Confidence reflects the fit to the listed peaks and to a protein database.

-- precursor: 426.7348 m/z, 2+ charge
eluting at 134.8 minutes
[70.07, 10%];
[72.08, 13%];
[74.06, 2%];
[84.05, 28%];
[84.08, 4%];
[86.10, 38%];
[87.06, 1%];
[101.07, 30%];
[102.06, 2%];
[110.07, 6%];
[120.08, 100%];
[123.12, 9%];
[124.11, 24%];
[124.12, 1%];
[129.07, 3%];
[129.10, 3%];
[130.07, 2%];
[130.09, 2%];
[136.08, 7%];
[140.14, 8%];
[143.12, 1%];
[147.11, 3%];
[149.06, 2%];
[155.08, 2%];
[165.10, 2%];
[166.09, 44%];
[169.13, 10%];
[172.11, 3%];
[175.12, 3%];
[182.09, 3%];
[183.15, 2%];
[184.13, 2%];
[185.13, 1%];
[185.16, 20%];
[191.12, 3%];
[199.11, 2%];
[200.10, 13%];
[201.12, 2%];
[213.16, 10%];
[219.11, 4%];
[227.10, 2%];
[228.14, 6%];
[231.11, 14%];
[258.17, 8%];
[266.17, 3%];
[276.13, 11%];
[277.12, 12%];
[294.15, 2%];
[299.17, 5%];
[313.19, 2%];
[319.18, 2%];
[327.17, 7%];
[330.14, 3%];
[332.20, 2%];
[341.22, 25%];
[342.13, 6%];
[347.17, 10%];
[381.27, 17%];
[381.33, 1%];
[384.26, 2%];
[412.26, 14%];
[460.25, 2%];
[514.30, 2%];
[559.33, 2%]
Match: FALNLM[+15.9949]K (confidence 85%)
Chemical formula: C39H65N9O10S; Error: -2.9 ppm; Bond coverage: 4 of 6; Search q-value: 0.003
Marked peaks: 120.08 = immonium F, 86.10 = immonium L/I, 341.22 = LNL internal, 412.26 = ALNL internal, 299.17 = ALN internal, 219.11 = b2, 84.08 = immonium K-17, 129.10 = y1-18, 191.12 = a2, 147.11 = y1, 332.20 = b3, 130.09 = y1-17, 294.15 = y2, 559.33 = b5, 87.06 = immonium N

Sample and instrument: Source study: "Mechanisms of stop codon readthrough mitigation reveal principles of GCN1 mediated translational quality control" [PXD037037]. Species listed for the study: Caenorhabditis elegans and Homo sapiens. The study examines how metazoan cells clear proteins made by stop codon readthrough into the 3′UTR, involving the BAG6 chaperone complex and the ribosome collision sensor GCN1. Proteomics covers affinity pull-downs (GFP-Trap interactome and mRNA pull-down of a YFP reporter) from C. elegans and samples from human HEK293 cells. Cleavage enzyme: trypsin. Instrument used: Q Exactive HF. Fragmentation used: HCD.